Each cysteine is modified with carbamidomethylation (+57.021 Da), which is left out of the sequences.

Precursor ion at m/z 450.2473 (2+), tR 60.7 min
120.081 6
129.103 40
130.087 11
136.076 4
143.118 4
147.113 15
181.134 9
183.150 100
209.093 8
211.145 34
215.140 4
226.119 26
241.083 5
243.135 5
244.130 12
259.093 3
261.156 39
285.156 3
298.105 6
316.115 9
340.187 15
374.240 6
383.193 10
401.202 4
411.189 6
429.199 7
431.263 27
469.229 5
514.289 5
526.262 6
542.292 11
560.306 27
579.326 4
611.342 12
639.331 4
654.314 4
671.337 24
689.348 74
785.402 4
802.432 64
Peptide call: PLEEGLNK (99%)
Molecular formula: C39H66N10O14; Calculated mass: 898.4760 Da; Intensity explained: 85%; Protein match: UDP-glucuronic acid decarboxylase 1 (UXS1, Q8NBZ7); Position in protein: 379-386; Taxon: Homo sapiens; Measured neutral mass: 898.480 Da; Residues the ladder does not order: none
What each peak is:
129.10  y1-18
130.09  y1-17
147.11  y1
183.15  a2
211.15  b2
215.14  internal LE-28
241.08  internal EE-18
243.14  internal LE
244.13  y2-17
259.09  internal EE
261.16  y2
285.16  internal GLN
298.11  internal EEG-18
316.12  internal EEG
340.19  b3
374.24  y3
429.20  internal LEEG
431.26  y4
469.23  b4
542.29  y5-18
560.31  y5
611.34  a6
639.33  b6
671.34  y6-18
689.35  y6
785.40  y7-17
802.43  y7

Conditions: organism=Homo sapiens. Fragmentation = HCD.